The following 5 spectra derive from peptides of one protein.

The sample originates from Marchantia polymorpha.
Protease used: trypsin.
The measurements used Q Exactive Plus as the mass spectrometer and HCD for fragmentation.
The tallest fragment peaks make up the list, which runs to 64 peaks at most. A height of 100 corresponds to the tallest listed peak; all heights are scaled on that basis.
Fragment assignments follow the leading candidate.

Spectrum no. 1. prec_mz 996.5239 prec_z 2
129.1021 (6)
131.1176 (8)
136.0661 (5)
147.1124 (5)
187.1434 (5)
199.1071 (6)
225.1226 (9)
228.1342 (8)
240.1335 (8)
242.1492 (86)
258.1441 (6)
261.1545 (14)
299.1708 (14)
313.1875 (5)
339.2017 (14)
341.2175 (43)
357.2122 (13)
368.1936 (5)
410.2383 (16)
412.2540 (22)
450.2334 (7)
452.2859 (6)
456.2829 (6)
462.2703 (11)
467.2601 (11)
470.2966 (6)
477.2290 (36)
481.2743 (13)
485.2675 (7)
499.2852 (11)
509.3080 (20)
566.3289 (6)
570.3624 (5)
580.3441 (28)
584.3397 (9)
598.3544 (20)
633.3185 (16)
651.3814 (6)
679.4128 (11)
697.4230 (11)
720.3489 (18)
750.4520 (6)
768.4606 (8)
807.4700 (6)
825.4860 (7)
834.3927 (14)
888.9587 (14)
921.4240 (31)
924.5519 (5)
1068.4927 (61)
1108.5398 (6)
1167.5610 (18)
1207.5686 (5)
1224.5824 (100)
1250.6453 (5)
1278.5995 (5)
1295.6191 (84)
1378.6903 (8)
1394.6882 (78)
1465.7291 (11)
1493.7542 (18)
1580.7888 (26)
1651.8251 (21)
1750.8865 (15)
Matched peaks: 147.11 is y1 +K | 261.15 is y2 +N | 477.23 is y4 +SE | 633.32 is y6 +GV | 720.35 is y7 +S | 834.39 is y8 +N | 921.42 is y9 +S | 1068.49 is y10 +F | 1167.56 is y11 +V | 1224.58 is y12 +G | 1295.62 is y13 +A | 1394.69 is y14 +V | 1493.75 is y15 +V | 1580.79 is y16 +S | 1651.83 is y17 +A | 1750.89 is y18 +V | 242.15 is b2 +IQ | 341.22 is b3 +V | 412.25 is b4 +A | 499.29 is b5 +S | 598.35 is b6 +V | 697.42 is b7 +V | 768.46 is b8 +A | 825.49 is b9 +G | 924.55 is b10 +V | 129.10 is y1-H2O | 1278.60 is y13-NH3 | 225.12 is b2-NH3 | 481.27 is b5-H2O | 580.34 is b6-H2O | 679.41 is b7-H2O | 750.45 is b8-H2O | 807.47 is b9-H2O | 570.36 is a6 | 228.13 is int. QV | 240.13 is int. VAS-H2O | 258.14 is int. VAS | 299.17 is int. QVA | 357.21 is int. VASV
Putative peptide: IQVASVVAGVFSNSGVSENK
Posterior probability: 0.99

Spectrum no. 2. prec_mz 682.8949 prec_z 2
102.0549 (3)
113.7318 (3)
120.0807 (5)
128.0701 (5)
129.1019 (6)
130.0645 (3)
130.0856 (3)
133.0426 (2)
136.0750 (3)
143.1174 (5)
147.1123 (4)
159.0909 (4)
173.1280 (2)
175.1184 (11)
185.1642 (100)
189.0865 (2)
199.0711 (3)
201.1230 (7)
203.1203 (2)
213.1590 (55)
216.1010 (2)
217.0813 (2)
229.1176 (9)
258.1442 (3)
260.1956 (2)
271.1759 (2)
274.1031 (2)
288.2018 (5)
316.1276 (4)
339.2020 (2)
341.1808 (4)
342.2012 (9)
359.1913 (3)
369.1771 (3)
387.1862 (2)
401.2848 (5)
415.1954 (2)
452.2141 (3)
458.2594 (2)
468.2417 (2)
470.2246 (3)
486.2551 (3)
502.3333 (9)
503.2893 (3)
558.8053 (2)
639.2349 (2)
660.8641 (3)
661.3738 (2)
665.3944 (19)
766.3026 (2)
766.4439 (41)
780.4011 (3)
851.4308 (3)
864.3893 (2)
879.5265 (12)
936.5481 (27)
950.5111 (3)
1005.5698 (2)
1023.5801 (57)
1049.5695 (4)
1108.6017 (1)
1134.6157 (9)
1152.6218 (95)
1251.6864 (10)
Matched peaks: 175.12 is y1 +R | 288.20 is y2 +I | 401.28 is y3 +I | 502.33 is y4 +T | 665.39 is y5 +Y | 766.44 is y6 +T | 879.53 is y7 +L | 936.55 is y8 +G | 1023.58 is y9 +S | 1152.62 is y10 +E | 1251.69 is y11 +V | 213.16 is b2 +IV | 342.20 is b3 +E | 486.26 is b5 +SG | 271.18 is y2-NH3 | 1005.57 is y9-H2O | 503.29 is y9-H2O++ | 1134.62 is y10-H2O | 468.24 is b5-H2O | 185.16 is a2 | 458.26 is a5 | 189.09 is int. ES-CO | 199.07 is int. ES-H2O | 201.12 is int. VE-CO | 217.08 is int. ES | 229.12 is int. VE | 258.14 is int. SGL | 274.10 is int. ESG | 359.19 is int. SGLT | 387.19 is int. ESGL | 102.05 is Imm-E | 136.08 is Imm-Y
Putative peptide: IVESGLTYTIIR
Posterior probability: 0.99

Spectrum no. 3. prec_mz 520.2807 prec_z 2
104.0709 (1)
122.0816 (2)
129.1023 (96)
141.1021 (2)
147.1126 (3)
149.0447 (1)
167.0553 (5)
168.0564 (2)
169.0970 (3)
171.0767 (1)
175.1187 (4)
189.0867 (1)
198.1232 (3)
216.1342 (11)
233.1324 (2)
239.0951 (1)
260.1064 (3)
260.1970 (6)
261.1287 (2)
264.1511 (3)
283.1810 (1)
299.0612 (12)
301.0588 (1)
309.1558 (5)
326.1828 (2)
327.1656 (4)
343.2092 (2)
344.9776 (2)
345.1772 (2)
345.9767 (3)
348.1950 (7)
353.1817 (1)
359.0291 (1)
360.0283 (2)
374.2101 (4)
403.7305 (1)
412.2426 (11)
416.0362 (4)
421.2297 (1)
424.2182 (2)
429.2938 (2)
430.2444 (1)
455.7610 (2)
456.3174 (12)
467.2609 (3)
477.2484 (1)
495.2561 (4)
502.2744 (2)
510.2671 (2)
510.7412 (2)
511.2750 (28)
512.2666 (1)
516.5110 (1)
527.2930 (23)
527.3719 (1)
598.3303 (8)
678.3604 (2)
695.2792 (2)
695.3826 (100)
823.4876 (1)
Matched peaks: 175.12 is y1 +R | 343.21 is y3 +PA | 430.24 is y4 +S | 527.29 is y5 +P | 264.15 is y5++ | 598.33 is y6 +A | 695.38 is y7 +P | 348.20 is y7++ | 412.24 is y8++ +K | 455.76 is y9++ +S | 345.18 is b3 +ESK | 326.18 is y3-NH3 | 510.27 is y5-NH3 | 678.36 is y7-NH3 | 403.73 is y8-NH3++ | 327.17 is b3-H2O | 424.22 is b4-H2O | 495.26 is b5-H2O | 189.09 is a2 | 511.28 is prec-H2O++ | 141.10 is int. PA-CO | 169.10 is int. PA | 198.12 is int. SK-H2O | 216.13 is int. SK | 353.18 is int. PAPS
Putative peptide: ESKPAPSPAR
Posterior probability: 0.99

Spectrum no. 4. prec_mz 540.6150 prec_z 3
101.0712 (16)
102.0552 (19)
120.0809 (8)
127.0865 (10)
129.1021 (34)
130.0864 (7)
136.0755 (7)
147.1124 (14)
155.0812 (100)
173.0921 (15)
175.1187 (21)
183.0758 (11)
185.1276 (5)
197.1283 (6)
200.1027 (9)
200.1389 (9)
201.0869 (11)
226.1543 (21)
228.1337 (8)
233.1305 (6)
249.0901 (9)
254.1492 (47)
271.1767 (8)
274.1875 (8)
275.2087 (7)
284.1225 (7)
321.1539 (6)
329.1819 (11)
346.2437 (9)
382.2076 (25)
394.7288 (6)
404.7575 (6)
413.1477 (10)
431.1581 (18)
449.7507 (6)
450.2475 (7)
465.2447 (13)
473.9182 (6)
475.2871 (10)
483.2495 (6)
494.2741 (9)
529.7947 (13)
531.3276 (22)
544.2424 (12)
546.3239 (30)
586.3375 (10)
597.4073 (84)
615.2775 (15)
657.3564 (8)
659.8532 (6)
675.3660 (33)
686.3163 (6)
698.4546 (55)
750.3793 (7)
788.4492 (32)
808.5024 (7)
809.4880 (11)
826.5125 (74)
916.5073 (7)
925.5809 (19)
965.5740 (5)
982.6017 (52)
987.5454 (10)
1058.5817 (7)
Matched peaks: 147.11 is y1 +K | 275.21 is y2 +K | 346.24 is y3 +A | 475.29 is y4 +E | 546.32 is y5 +A | 675.37 is y6 +E | 788.45 is y7 +L | 394.73 is y7++ | 916.51 is y8 +Q | 987.55 is y9 +A | 494.27 is y9++ | 1058.58 is y10 +A | 529.79 is y10++ | 586.34 is y11++ +L | 659.85 is y12++ +M[Oxidation] | 473.92 is y13+++ +T | 201.09 is b2 +EA | 129.10 is y1-H2O | 130.09 is y1-NH3 | 657.36 is y6-H2O | 329.18 is y6-H2O++ | 449.75 is y8-H2O++ | 450.25 is y8-NH3++ | 183.08 is b2-H2O | 284.12 is b3-H2O | 431.16 is b4-H2O | 544.24 is b5-H2O | 615.28 is b6-H2O | 686.32 is b7-H2O | 102.06 is a1 | 173.09 is a2 | 101.07 is Imm-Q
Putative peptide: EATM[Oxidation]LAAQLEAEAKK
Posterior probability: 0.99

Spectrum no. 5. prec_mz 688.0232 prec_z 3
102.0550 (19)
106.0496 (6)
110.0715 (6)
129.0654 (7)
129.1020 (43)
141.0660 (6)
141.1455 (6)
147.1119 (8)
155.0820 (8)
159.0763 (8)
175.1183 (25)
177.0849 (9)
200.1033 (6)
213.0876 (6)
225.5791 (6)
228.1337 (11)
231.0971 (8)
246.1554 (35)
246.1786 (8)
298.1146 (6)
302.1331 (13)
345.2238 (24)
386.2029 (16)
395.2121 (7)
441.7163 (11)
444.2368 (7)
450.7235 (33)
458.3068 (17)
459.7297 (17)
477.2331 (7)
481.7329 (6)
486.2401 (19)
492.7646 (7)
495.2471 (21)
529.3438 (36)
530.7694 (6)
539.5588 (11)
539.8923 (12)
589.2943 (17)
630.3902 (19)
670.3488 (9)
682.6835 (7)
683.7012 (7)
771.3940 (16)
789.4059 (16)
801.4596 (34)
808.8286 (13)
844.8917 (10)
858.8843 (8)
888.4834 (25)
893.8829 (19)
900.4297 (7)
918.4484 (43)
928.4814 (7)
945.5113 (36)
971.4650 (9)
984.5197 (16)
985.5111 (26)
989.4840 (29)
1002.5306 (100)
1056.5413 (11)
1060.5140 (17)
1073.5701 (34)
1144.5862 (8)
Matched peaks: 175.12 is y1 +R | 246.16 is y2 +A | 345.22 is y3 +V | 458.31 is y4 +L | 529.34 is y5 +A | 630.39 is y6 +T | 801.46 is y8 +NG | 888.48 is y9 +S | 945.51 is y10 +G | 1002.53 is y11 +G | 1073.57 is y12 +A | 1144.59 is y13 +A | 589.29 is b7 | 789.41 is b9 +VT | 395.21 is b9++ | 918.45 is b10 +E | 459.73 is b10++ | 989.48 is b11 +A | 495.25 is b11++ | 1060.51 is b12 +A | 530.77 is b12++ | 928.48 is y10-NH3 | 984.52 is y11-H2O | 985.51 is y11-NH3 | 492.76 is y11-H2O++ | 1056.54 is y12-NH3 | 670.35 is b8-H2O | 771.39 is b9-H2O | 386.20 is b9-H2O++ | 900.43 is b10-H2O | 450.72 is b10-H2O++ | 971.47 is b11-H2O | 486.24 is b11-H2O++ | 129.07 is int. AG | 141.07 is int. SA-H2O | 159.08 is int. SA | 200.10 is int. AAG | 213.09 is int. TE-H2O | 231.10 is int. TE | 302.13 is int. TEA | 102.06 is Imm-E
Putative peptide: KSAGSGTVTEAAGGSNGTALVAR
Posterior probability: 0.99

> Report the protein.
NAD(P)-binding domain-containing protein (AXG93_960s1210, A0A176VIE5).

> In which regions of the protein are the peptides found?
KSAGSGTVTEAAGGSNGTALVAR (146-168), IVESGLTYTIIR (348-359), IQVASVVAGVFSNSGVSENK (393-412), EATMLAAQLEAEAKK (476-490), ESKPAPSPAR (589-598).

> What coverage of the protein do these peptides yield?
Sequence coverage: 80/630 residues, 13%.